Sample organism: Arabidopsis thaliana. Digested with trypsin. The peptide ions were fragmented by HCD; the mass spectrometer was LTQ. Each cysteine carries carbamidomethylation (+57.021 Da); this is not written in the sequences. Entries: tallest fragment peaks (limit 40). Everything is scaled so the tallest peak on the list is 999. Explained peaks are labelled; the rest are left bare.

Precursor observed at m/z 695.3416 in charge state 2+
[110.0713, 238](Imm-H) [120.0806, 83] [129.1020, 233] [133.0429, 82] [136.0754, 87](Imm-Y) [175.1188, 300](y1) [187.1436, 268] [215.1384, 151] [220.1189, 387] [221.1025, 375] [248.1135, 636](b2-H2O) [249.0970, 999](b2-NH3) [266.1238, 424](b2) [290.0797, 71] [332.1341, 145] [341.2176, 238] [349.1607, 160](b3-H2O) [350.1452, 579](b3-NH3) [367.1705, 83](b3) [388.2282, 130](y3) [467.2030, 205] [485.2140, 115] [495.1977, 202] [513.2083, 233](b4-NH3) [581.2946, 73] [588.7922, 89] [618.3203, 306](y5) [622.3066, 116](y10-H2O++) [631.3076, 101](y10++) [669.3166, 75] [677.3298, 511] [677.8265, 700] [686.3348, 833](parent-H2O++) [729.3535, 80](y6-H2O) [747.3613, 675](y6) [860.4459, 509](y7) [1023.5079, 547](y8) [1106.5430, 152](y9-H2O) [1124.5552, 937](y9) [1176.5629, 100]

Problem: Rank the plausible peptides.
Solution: QHTYIETENVR
Estimated probability: 99%

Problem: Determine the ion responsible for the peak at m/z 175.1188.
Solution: m/z 175.1188 corresponds to y1, i.e. the last residue (R), charge 1+.

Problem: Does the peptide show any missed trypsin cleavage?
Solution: None were missed.